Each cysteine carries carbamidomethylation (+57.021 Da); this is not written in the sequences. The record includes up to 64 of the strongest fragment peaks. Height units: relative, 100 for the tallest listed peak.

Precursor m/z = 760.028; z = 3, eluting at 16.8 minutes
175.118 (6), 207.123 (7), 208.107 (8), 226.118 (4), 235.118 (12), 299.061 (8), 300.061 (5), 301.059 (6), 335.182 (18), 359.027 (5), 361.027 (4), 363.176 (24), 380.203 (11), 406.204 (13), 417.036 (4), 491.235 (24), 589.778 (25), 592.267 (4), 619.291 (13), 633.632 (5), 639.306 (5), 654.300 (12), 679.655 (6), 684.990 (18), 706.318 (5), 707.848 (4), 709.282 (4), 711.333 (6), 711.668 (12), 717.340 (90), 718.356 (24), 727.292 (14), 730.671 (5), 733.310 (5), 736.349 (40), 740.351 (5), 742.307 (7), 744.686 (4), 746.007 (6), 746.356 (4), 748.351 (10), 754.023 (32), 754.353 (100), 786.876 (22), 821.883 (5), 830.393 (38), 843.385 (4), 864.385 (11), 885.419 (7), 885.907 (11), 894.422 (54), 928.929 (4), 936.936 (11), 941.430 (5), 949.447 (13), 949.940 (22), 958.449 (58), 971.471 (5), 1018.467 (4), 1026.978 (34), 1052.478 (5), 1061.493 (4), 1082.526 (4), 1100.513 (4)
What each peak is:
ion	m/z
y1+ +R	175.118
y4+ +SSG	406.204
y6+ +GE	592.267
y9+ +GQS	864.385
y12++ +SAR	589.778
y13++ +E	654.300
y15++ +HK	786.876
y16++ +S	830.393
y17++ +Q	894.422
y18++ +Q	958.449
y19++ +H	1026.978
y19+++	684.990
y20+++ +P	717.340
y21+++ +G	736.349
b3+ +AGP	226.118
b4+ +H	363.176
b5+ +Q	491.235
b6+ +Q	619.291
b7+ +S	706.318
b8+ +H	843.385
b9+ +K	971.471
b10+ +E	1100.513
b13++ +SAR	707.848
b18++	936.936
b21++ +SSG	1052.478
y16-NH3++	821.883
y17-H2O++	885.419
y17-NH3++	885.907
y18-H2O++	949.447
y18-NH3++	949.940
y19-NH3++	1018.467
b3-H2O+	208.107
a4+	335.182
precursor-H2O+++	754.023
precursor-NH3+++	754.353
internal PH-CO	207.123
internal PH	235.118
Likeliest peptide: AGPHQQSHKESARGQSGESSGR
Probability correct: 0.99
Calculated monoisotopic mass: 2277.0595 Da
Intensity explained: 81%
From protein: Filaggrin (FLG, P20930)
Organism: Homo sapiens
Precursor neutral mass: 2277.062 Da

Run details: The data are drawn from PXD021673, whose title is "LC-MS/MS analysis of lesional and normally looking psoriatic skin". The sample material stems from Homo sapiens. The sample: material: healthy skin; clinical group: healthy volunteer. Digestion protease: trypsin. Peptides were fragmented with HCD and the spectra were recorded on Q Exactive.